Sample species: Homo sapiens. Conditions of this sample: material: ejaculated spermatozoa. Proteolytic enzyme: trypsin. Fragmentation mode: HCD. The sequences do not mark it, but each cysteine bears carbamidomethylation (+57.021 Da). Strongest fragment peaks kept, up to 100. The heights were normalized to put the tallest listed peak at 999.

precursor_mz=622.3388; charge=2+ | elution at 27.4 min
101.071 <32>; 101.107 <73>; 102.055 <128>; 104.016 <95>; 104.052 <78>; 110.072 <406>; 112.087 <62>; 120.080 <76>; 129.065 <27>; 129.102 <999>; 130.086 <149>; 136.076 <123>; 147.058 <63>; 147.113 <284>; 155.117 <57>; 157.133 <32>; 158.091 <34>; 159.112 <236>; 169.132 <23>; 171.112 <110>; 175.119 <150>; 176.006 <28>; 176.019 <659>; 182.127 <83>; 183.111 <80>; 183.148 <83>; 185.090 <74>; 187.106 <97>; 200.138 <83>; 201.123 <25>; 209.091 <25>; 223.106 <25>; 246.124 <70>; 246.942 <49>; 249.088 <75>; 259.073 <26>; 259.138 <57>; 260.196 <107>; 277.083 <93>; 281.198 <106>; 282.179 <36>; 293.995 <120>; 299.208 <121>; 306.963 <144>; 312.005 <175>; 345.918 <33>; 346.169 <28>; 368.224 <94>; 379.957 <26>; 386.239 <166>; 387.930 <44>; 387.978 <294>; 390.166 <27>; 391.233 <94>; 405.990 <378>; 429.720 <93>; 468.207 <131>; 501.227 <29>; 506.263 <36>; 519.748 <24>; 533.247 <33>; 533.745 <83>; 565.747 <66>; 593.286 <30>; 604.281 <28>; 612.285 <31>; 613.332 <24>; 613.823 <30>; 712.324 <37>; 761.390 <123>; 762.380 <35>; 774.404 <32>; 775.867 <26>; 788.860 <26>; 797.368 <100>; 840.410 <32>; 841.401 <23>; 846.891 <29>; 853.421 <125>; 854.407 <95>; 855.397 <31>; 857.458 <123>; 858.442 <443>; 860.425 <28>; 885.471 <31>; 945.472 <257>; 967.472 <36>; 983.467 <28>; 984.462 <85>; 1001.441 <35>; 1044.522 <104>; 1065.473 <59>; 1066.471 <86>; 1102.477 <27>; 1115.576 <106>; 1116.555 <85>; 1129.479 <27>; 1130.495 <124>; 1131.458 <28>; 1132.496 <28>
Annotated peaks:
129.102: y1-H2O
858.442: y8
147.113: y1
945.472: y9
386.239: b4
130.086: y1-NH3
468.207: internal PPASN(+0.98)
761.390: y7
299.208: b3
260.196: y2
1115.576: y11
281.198: b3-H2O
1044.522: y10
368.224: b4-H2O
391.233: y3
429.720: y8^2+
200.138: b2
182.127: b2-H2O
183.111: b2-NH3
104.052: imm(M)
101.107: a1
967.472: b10-NH3
506.263: y4
282.179: b3-NH3
613.823: p-NH3^2+
593.286: y5
613.332: p-H2O^2+
841.401: y8-NH3
Likeliest peptide: KAVSPPASN(+0.98)MLK (very strong, 99%)
Modifications: deamidation on N9; Formula: C54H94N14O17S; Protein match: Cysteine-rich secretory protein 2 (CRISP2, P16562); Position in protein: 49-60; Taxon: Homo sapiens; Measured neutral mass: 1242.663 Da; Order taken from the database: P6-A7